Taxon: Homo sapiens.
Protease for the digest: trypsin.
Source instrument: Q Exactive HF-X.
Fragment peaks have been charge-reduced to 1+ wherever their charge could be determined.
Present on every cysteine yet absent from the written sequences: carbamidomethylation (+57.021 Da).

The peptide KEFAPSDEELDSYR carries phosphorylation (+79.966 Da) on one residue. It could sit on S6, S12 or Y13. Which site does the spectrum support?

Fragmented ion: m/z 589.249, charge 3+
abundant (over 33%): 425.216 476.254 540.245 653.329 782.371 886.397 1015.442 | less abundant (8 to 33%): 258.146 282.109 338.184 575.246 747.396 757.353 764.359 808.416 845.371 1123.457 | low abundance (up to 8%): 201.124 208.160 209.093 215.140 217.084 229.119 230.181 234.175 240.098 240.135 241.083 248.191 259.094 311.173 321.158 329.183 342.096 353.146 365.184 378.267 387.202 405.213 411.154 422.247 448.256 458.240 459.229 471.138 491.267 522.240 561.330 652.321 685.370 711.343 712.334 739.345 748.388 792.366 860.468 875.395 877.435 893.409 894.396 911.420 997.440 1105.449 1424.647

Evidence: y3 at 425.216, y4 at 540.245 and y5 at 653.329. Fits S6. Does not fit S12. For y3 at 425.216, y4 at 540.245 and y5 at 653.329, S6 gives a match and placement on Y13 gives none. The position is S6, as in KEFAPS[Phospho]DEELDSYR.

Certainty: high
Interpreted peaks: 201.12 [internal LD-CO], 229.12 [internal LD], 240.14 [b2-H2O], 241.08 [internal EE-H2O], 258.15 [b2], 259.09 [internal EE], 321.16 [y2-NH3], 338.18 [y2], 387.20 [b3-H2O], 405.21 [b3], 425.22 [y3], 448.26 [a4], 458.24 [b4-H2O], 459.23 [b4-NH3], 476.25 [b4], 522.24 [y4-H2O], 540.25 [y4], 653.33 [y5], 757.35 [b7-H3PO4], 764.36 [y6-H2O], 782.37 [y6], 886.40 [b8-H3PO4], 893.41 [y7-H2O], 894.40 [y7-NH3], 911.42 [y7], 1015.44 [b9-H3PO4]